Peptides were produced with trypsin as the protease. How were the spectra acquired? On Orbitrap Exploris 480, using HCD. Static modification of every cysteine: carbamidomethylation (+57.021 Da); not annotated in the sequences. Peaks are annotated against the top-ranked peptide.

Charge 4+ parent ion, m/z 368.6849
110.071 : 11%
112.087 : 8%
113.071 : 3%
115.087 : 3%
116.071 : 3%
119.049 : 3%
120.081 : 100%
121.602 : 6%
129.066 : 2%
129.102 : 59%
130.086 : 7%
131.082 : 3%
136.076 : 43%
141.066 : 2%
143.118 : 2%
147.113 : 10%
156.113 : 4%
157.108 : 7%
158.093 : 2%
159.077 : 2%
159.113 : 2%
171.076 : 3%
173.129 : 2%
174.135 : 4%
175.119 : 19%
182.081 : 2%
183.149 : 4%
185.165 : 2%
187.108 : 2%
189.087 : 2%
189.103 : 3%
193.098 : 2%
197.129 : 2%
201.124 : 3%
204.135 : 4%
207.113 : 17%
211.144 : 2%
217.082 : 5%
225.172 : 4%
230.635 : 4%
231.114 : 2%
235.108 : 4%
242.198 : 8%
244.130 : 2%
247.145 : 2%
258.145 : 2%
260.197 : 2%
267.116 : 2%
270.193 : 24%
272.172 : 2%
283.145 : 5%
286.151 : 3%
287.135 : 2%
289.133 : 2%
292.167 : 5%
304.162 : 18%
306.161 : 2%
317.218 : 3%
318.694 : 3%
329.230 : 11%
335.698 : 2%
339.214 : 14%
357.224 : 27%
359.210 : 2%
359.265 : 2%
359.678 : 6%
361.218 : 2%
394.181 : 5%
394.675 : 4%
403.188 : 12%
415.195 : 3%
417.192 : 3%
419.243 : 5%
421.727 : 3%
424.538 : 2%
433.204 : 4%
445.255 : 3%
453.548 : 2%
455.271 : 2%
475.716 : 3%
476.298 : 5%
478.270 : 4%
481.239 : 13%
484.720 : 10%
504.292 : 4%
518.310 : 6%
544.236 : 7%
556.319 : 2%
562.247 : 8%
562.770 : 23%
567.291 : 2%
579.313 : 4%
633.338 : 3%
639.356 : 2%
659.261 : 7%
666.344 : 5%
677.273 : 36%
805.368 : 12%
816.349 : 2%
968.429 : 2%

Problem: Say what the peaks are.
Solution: [(175.12, "y1 +R"), (304.16, "y2 +E"), (433.20, "y3 +E"), (562.25, "y4 +E"), (677.27, "y5 +D"), (805.37, "y6 +K"), (403.19, "y6^2+"), (968.43, "y7 +Y"), (484.72, "y7^2+"), (270.19, "b2 +RL"), (357.22, "b3 +S"), (504.29, "b4 +F"), (157.11, "y1-18"), (158.09, "y1-17"), (286.15, "y2-18"), (287.14, "y2-17"), (415.20, "y3-18"), (544.24, "y4-18"), (659.26, "y5-18"), (394.18, "y6-18^2+"), (394.68, "y6-17^2+"), (475.72, "y7-18^2+"), (339.21, "b3-18"), (242.20, "a2"), (329.23, "a3"), (476.30, "a4"), (173.13, "internal LS-28"), (201.12, "internal LS"), (207.11, "internal SF-28"), (235.11, "internal SF"), (244.13, "internal KD"), (292.17, "internal YK"), (112.09, "imm(R-17)"), (120.08, "imm(F)"), (136.08, "imm(Y)")]

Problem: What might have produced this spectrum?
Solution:
#1 RLSFYKDEEER [99%]

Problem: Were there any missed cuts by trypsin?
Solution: The sequence shows 2: after R1 and K6.

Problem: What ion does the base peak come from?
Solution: m/z 120.081, ion imm(F), the immonium ion of phenylalanine.